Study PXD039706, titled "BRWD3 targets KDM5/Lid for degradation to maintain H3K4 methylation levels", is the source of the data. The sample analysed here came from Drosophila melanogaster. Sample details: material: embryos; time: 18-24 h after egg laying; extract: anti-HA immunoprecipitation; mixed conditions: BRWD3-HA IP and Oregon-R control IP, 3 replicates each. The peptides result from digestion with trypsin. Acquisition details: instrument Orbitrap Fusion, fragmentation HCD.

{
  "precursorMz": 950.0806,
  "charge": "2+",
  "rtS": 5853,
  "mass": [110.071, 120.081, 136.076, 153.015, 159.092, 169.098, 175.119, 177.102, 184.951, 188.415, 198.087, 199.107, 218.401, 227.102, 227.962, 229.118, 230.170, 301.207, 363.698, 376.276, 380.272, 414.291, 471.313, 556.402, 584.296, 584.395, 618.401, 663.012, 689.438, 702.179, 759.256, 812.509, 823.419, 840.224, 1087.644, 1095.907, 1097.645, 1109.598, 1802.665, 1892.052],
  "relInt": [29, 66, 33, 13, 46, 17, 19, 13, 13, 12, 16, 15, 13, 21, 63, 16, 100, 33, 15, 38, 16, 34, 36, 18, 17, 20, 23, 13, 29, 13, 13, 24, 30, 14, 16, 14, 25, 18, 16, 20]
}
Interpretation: (tmt)-AIGIIDGVEIALEK(tmt)
Certainty: 0.99
PTMs: a TMT 6/10/11-plex tag on the N-terminus and a TMT 6/10/11-plex tag on K14
Calculated monoisotopic mass: 1898.1494 Da
Share of listed intensity explained: 40%
Organism: Drosophila melanogaster
Precursor neutral mass: 1898.147 Da
Order taken from the database: I5-D6, G7-E9, L12-E13
Assigned peaks: 230.170 [tag ion] | 376.276 [y1] | 471.313 [b3] | 414.291 [b2] | 301.207 [b1] | 689.438 [y4] | 1097.645 [b9] | 812.509 [b6] | 618.401 [y3] | 584.395 [b4] | 556.402 [a4] | 1087.644 [y8]